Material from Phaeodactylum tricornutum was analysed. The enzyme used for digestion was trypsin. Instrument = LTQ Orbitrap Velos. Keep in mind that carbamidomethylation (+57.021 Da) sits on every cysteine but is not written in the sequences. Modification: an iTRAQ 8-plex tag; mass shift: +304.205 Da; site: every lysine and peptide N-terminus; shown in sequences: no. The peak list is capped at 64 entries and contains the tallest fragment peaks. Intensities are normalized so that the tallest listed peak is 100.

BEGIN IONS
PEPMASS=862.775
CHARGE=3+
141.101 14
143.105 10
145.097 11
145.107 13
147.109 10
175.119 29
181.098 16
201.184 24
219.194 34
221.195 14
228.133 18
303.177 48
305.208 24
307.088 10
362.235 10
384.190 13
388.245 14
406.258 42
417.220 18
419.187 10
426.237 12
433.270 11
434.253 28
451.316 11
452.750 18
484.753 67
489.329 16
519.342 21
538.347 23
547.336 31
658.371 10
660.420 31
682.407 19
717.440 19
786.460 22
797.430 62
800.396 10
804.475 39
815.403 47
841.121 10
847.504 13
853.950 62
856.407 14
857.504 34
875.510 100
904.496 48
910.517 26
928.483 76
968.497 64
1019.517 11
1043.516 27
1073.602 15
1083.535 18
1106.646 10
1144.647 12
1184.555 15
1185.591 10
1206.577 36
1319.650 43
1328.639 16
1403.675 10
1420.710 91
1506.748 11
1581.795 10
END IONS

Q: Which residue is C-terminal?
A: R (arginine).

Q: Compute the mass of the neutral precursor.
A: Take the m/z, subtract 1.00728, multiply what remains by 3, and you get 2585.303 Da.

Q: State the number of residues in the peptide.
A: Number of residues: 22.

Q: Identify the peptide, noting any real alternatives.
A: ELLGSAPTANGSTDPAM(+15.99)DHLLR, probability 0.99

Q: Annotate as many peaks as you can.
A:
- y1, 175.119
- a1, 406.258
- b1, 434.253
- y8-CH4SO²⁺, 452.750
- y8²⁺, 484.753
- a2, 519.342
- y4, 538.347
- b2, 547.336
- b3, 660.420
- b4, 717.440
- b5-H2O, 786.460
- y6, 800.396
- b5, 804.475
- y16²⁺, 856.407
- b6-H2O, 857.504
- b6, 875.510
- y8-CH4SO, 904.496
- y8, 968.497
- y9-CH4SO, 1019.517
- b8, 1073.602
- y9, 1083.535
- b9, 1144.647
- y10, 1184.555
- y12, 1328.639

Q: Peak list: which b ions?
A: b1, b2, b3, b4, b5, b6, b8 and b9.

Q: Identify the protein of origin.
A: Golgi SNAP receptor complex member 1 (PTTT1_LOCUS48214, A0A8J9X7V9), residues 91 to 112.

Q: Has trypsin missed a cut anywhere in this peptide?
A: There are none.